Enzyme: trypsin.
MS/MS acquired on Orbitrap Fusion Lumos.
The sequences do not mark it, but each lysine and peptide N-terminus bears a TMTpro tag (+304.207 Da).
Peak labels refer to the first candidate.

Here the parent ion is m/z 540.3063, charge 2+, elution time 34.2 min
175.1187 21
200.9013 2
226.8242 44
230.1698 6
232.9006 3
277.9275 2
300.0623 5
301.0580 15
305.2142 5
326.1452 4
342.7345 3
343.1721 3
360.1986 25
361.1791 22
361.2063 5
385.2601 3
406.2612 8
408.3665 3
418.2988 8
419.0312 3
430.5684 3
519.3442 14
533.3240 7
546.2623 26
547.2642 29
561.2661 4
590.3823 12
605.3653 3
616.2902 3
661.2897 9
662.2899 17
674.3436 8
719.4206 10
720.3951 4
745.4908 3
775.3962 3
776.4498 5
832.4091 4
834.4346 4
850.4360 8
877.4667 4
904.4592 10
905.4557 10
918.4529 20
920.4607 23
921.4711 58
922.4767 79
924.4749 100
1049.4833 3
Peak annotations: {"y1+ +R": 175.1187, "y3+ +GQ(+0.98)": 361.1791, "y5+ +AE": 561.2661, "y6+ +L": 674.3436, "b1+ +T": 406.2612, "b2+ +L": 519.3442, "b3+ +A": 590.3823, "b4+ +E": 719.4206, "b5+ +G": 776.4498, "y3-H2O+": 343.1721, "intact tag": 305.2142}
Candidates: {"TLAEGQ(+0.98)R": 0.98}
PTMs: deamidation on Q6
Formula: C39[13C]7H79N11[15N]2O16
Precursor mass error: +3.4 ppm
Explained intensity: 17%
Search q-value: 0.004